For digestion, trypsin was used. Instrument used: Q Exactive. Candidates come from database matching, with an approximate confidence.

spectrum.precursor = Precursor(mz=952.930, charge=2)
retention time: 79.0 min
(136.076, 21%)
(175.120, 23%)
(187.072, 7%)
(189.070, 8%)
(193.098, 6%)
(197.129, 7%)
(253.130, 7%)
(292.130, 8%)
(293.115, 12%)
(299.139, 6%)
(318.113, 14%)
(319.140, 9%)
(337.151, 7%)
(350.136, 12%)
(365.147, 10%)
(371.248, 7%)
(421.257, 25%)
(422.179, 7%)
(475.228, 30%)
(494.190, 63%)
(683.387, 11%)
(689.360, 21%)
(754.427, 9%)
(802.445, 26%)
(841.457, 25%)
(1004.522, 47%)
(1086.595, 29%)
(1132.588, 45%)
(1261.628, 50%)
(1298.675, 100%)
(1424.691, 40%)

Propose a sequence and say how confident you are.
MGEYYEQYSAYVFVR
How sure: 99%
Also possible: nothing close

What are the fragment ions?
- 1261.628: y10
- 1004.522: y8
- 1132.588: y9
- 1424.691: y11
- 841.457: y7
- 421.257: y3
- 175.120: y1
- 136.076: immonium Y
- 318.113: b3
- 350.136: int(GEY)
- 293.115: int(EY)
- 683.387: y5
- 754.427: y6
- 189.070: b2
- 292.130: int(QY)
- 187.072: int(GE)